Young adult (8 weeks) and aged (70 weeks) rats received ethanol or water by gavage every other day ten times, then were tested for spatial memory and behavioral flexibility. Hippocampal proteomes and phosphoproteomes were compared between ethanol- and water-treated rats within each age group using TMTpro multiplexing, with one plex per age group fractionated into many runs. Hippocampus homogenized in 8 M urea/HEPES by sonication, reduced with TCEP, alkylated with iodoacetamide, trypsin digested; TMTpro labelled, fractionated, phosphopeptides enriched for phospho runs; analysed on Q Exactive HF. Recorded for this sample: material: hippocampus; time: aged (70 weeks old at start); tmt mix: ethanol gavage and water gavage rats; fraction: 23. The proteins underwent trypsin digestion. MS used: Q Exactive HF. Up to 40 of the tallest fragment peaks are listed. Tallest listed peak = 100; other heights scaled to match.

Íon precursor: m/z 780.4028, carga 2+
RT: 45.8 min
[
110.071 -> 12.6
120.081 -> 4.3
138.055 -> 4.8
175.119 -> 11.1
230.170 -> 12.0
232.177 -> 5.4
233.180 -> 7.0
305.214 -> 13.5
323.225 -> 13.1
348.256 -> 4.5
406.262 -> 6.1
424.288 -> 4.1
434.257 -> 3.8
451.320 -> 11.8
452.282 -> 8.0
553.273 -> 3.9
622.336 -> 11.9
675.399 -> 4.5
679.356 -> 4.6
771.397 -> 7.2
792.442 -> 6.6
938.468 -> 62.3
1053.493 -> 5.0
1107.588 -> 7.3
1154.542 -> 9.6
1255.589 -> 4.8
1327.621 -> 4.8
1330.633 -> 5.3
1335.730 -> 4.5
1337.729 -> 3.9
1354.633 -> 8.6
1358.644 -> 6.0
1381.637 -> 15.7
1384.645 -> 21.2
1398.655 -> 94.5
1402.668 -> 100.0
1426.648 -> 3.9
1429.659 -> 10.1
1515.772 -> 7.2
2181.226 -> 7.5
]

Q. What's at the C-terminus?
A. It is arginine (R).

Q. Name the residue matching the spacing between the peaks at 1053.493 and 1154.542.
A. Delta = 101.049; match: threonine (T) (residue mass 101.048).

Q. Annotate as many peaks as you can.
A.
y1 175.119
y5 553.273
y9 938.468
y10 1053.493
y11 1154.542
b1 406.262
b3 622.336
b4 679.356
b5 792.442
p-H2O++ 771.397
imm. F 120.081
tag ion 305.214

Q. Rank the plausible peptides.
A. [+304.2071]-TTDGLTNGFSSR - 0.99

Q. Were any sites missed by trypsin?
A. None were missed.

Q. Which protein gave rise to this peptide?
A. Pleckstrin homology domain containing A6 (Plekha6, A0A8I6AI30), residues 914 to 925.